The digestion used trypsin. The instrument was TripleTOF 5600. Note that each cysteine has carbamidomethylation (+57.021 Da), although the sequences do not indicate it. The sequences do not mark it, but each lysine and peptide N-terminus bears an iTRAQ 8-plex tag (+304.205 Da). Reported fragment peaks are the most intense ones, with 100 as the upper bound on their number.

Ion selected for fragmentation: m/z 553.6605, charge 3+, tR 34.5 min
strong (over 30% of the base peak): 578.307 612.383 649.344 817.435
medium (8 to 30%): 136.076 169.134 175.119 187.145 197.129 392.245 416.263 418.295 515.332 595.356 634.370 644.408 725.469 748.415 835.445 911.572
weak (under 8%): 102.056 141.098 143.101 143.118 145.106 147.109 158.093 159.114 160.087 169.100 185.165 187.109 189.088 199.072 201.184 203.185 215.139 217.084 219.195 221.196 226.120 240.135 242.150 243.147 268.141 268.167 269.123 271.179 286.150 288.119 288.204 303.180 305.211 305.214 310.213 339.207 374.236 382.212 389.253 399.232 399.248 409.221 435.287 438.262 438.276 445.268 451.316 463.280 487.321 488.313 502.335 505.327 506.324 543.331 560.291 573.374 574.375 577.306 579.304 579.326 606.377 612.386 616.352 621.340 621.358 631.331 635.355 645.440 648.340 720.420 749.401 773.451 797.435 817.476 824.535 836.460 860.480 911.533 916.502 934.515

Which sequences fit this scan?
1) SADAVSVIPVLQR (very strong, 99%)

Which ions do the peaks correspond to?
175.119 = y1; 303.180 = y2; 416.263 = y3; 515.332 = y4; 612.383 = y5; 725.469 = y6; 824.535 = y7; 911.572 = y8; 634.370 = y12^2; 392.245 = b1; 463.280 = b2; 578.307 = b3; 649.344 = b4; 748.415 = b5; 835.445 = b6; 934.515 = b7; 158.093 = y1-NH3; 286.150 = y2-NH3; 399.232 = y3-NH3; 595.356 = y5-NH3; 445.268 = b2-H2O; 560.291 = b3-H2O; 631.331 = b4-H2O; 817.435 = b6-H2O; 916.502 = b7-H2O; 435.287 = a2; 720.420 = a5; 159.114 = internal-VS-CO; 169.134 = internal-PV-CO; 187.109 = internal-VS; 197.129 = internal-PV; 242.150 = internal-LQ; 310.213 = internal-VIP; 305.214 = cleaved tag; 579.304 = b3 13C